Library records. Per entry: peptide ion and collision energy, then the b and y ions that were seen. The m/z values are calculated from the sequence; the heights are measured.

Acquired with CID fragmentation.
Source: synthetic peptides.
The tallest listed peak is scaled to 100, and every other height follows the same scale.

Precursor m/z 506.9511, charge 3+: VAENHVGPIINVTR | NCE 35
171.113  6 = b(2)
175.119  1 = y(1)
245.143  1 = y(4)^2
276.132  9 = b(5)^2
276.167  9 = y(2)
300.155  1 = b(3)
301.685  9 = y(5)^2
325.666  1 = b(6)^2
354.177  1 = b(7)^2
358.227  1 = y(6)^2
375.235  9 = y(3)
402.704  7 = b(8)^2
406.753  11 = y(7)^2
414.198  1 = b(4)
435.264  7 = y(8)^2
459.246  20 = b(9)^2
484.798  5 = y(9)^2
489.278  50 = y(4)
515.788  4 = b(10)^2
551.257  5 = b(5)
553.327  3 = y(10)^2
572.809  13 = b(11)^2
602.362  31 = y(5)
610.349  9 = y(11)^2
622.343  9 = b(12)^2
650.326  5 = b(6)
672.867  1 = b(13)^2
674.870  100 = y(12)^2
707.347  8 = b(7)
710.389  52 = y(13)^2
715.446  4 = y(6)
804.400  1 = b(8)
812.499  2 = y(7)
869.520  5 = y(8)
917.484  14 = b(9)
968.589  1 = y(9)
1030.568  2 = b(10)
1144.611  1 = b(11)

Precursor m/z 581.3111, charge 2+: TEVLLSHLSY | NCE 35
182.081  29 = y(1)
231.098  23 = b(2)
269.113  17 = y(2)
330.166  22 = b(3)
382.197  6 = y(3)
390.716  1 = b(7)^2
443.250  11 = b(4)
447.258  10 = b(8)^2
466.266  4 = y(8)^2
490.774  53 = b(9)^2
519.256  11 = y(4)
556.334  14 = b(5)
606.288  29 = y(5)
643.366  6 = b(6)
719.372  28 = y(6)
780.425  14 = b(7)
832.456  30 = y(7)
893.509  37 = b(8)
931.525  32 = y(8)
980.541  100 = b(9)

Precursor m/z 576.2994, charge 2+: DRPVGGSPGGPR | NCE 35
175.119  1 = y(1)
272.135  6 = b(2)
272.172  6 = y(2)
314.164  1 = y(7)^2
329.193  1 = y(3)
335.169  1 = b(7)^2
369.188  1 = b(3)
383.696  1 = b(8)^2
386.215  1 = y(4)
392.209  1 = y(9)^2
412.206  1 = b(9)^2
440.717  3 = b(10)^2
440.735  3 = y(10)^2
468.257  1 = b(4)
483.267  2 = y(5)
489.244  3 = b(11)^2
518.786  100 = y(11)^2
525.278  1 = b(5)
570.299  1 = y(6)
582.299  1 = b(6)
627.321  1 = y(7)
669.331  2 = b(7)
684.342  4 = y(8)
766.384  1 = b(8)
783.411  1 = y(9)
823.406  1 = b(9)
880.427  26 = b(10)
880.464  26 = y(10)
977.480  1 = b(11)

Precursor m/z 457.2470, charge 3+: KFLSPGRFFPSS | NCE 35
193.082  3 = y(2)
195.131  1 = b(3)^2
276.171  1 = b(2)
287.173  1 = b(5)^2
290.135  9 = y(3)
389.255  1 = b(3)
393.735  4 = b(7)^2
399.201  1 = y(7)^2
437.203  1 = y(4)
447.727  24 = y(8)^2
467.269  2 = b(8)^2
476.287  1 = b(4)
491.243  1 = y(9)^2
540.803  37 = b(9)^2
573.340  2 = b(5)
584.271  2 = y(5)
589.329  14 = b(10)^2
621.319  1 = y(11)^2
630.361  1 = b(6)
632.846  100 = b(11)^2
740.373  1 = y(6)
786.462  1 = b(7)
797.394  1 = y(7)
894.447  1 = y(8)
981.479  1 = y(9)

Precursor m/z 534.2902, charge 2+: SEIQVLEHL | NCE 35
217.082  50 = b(2)
256.147  1 = y(4)^2
269.161  20 = y(2)
330.166  29 = b(3)
369.711  2 = y(6)^2
398.203  32 = y(3)
426.253  90 = y(7)^2
458.225  19 = b(4)
468.743  86 = b(8)^2
490.774  1 = y(8)^2
511.287  100 = y(4)
557.293  42 = b(5)
610.356  79 = y(5)
670.377  22 = b(6)
738.414  76 = y(6)
799.420  15 = b(7)
851.499  72 = y(7)
936.479  12 = b(8)
980.541  1 = y(8)

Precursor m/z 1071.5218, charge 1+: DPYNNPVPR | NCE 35
371.240  1 = y(3)
376.150  1 = b(3)
468.293  1 = y(4)
490.193  1 = b(4)
582.336  1 = y(5)
604.236  1 = b(5)
696.379  1 = y(6)
701.289  1 = b(6)
800.357  1 = b(7)
859.442  1 = y(7)
897.410  1 = b(8)
956.495  100 = y(8)

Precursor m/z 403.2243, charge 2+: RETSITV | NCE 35
118.086  9 = y(1)
219.134  52 = y(2)
286.151  1 = b(2)
294.161  1 = b(5)^2
332.218  1 = y(3)
344.685  53 = b(6)^2
387.199  1 = b(3)
419.250  1 = y(4)
474.231  2 = b(4)
520.298  1 = y(5)
587.315  77 = b(5)
649.340  1 = y(6)
688.362  100 = b(6)

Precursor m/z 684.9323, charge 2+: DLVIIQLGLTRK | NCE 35
229.118  35 = b(2)
303.214  4 = y(2)
328.187  62 = b(3)
344.229  1 = y(6)^2
404.262  10 = y(3)
408.259  2 = y(7)^2
441.271  39 = b(4)
464.801  14 = y(8)^2
517.346  13 = y(4)
521.343  47 = y(9)^2
554.355  14 = b(5)
570.877  44 = y(10)^2
574.367  86 = y(5)
611.880  2 = b(11)^2
627.419  31 = y(11)^2
687.451  9 = y(6)
795.497  13 = b(7)
815.510  96 = y(7)
852.519  6 = b(8)
928.594  100 = y(8)
965.603  3 = b(9)
1041.678  49 = y(9)
1066.651  1 = b(10)
1140.746  7 = y(10)
1222.752  8 = b(11)
1253.830  1 = y(11)

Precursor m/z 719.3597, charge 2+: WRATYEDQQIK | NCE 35
260.197  5 = y(2)
316.174  2 = y(5)^2
343.188  10 = b(2)
388.255  2 = y(3)
404.193  3 = b(6)^2
414.225  2 = b(3)
461.706  6 = b(7)^2
462.227  3 = y(7)^2
515.273  24 = b(4)
516.314  42 = y(4)
525.736  11 = b(8)^2
548.269  3 = y(9)^2
589.765  11 = b(9)^2
626.320  6 = y(10)^2
631.341  16 = y(5)
646.307  9 = b(10)^2
678.336  12 = b(5)
760.384  8 = y(6)
807.378  23 = b(6)
922.405  100 = b(7)
923.447  57 = y(7)
1024.495  3 = y(8)
1050.464  18 = b(8)
1095.532  16 = y(9)
1178.522  41 = b(9)
1251.633  1 = y(10)
1291.607  29 = b(10)

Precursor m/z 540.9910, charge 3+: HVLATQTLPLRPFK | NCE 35
196.121  1 = y(3)^2
211.132  1 = b(4)^2
237.135  12 = b(2)
261.655  2 = b(5)^2
274.171  1 = y(4)^2
294.181  1 = y(2)
325.685  2 = b(6)^2
350.219  5 = b(3)
376.208  14 = b(7)^2
379.240  33 = y(6)^2
391.234  4 = y(3)
421.256  5 = b(4)
432.751  2 = b(8)^2
435.782  5 = y(7)^2
481.277  2 = b(9)^2
486.305  4 = y(8)^2
547.335  2 = y(4)
550.335  1 = y(9)^2
600.859  3 = y(10)^2
615.870  7 = b(11)^2
636.377  11 = y(11)^2
650.362  12 = b(6)
660.419  5 = y(5)
664.396  1 = b(12)^2
692.919  95 = y(12)^2
737.930  11 = b(13)^2
742.453  29 = y(13)^2
751.410  23 = b(7)
757.472  100 = y(6)
864.494  8 = b(8)
870.556  5 = y(7)
971.604  4 = y(8)
1074.631  1 = b(10)
1099.662  1 = y(9)
1200.710  1 = y(10)

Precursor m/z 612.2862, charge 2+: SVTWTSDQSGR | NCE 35
175.119  1 = y(1)
187.108  3 = b(2)
232.140  5 = y(2)
281.633  1 = y(5)^2
288.155  20 = b(3)
319.172  10 = y(3)
325.149  1 = y(6)^2
375.672  1 = y(7)^2
447.231  8 = y(4)
468.712  5 = y(8)^2
474.235  8 = b(4)
519.236  100 = y(9)^2
562.258  14 = y(5)
568.770  2 = y(10)^2
575.282  12 = b(5)
649.290  44 = y(6)
662.314  4 = b(6)
750.338  72 = y(7)
777.341  4 = b(7)
905.400  6 = b(8)
936.417  31 = y(8)
992.432  5 = b(9)
1037.465  27 = y(9)
1049.453  1 = b(10)
1136.533  1 = y(10)

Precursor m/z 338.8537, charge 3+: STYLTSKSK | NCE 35
147.113  1 = y(1)
181.624  1 = y(3)^2
189.087  13 = b(2)
225.140  1 = y(4)^2
234.145  1 = y(2)
275.663  2 = y(5)^2
332.205  2 = y(6)^2
352.150  1 = b(3)
362.240  1 = y(3)
391.208  1 = b(7)^2
413.737  100 = y(7)^2
434.724  5 = b(8)^2
449.272  3 = y(4)
464.261  7 = y(8)^2
465.234  4 = b(4)
550.320  7 = y(5)
566.282  1 = b(5)
663.404  1 = y(6)
826.467  1 = y(7)